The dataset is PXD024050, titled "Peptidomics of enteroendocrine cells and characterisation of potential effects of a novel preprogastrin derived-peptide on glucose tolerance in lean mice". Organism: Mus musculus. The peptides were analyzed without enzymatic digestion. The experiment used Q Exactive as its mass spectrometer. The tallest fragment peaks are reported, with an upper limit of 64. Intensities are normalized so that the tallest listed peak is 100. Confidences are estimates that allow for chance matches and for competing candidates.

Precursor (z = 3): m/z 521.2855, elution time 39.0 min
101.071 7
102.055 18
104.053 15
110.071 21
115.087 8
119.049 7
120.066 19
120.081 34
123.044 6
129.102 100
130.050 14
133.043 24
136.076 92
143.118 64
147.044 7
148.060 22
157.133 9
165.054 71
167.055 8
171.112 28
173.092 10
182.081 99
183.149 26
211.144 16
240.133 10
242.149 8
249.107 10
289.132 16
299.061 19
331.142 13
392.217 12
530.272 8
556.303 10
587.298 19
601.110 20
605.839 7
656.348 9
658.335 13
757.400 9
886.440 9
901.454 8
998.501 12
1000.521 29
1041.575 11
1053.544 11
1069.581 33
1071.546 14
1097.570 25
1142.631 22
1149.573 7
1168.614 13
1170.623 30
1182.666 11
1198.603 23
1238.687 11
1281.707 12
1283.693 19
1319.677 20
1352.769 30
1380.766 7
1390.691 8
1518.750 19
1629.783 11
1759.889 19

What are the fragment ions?
y1	182.081
y3	392.217
b2	171.112
b3	331.142
b5	530.272
b6	587.298
b7	658.335
b8	757.400
b9	886.440
b11	1071.546
b12	1170.623
b14	1380.766
b11-H2O	1053.544
a2	143.118
a12	1142.631
a14	1352.769
imm(E)	102.055
imm(C(cam))	133.043
imm(Y)	136.076

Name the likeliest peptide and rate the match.
1. AVC(cam)KAGAVEKGVPLY: 0.99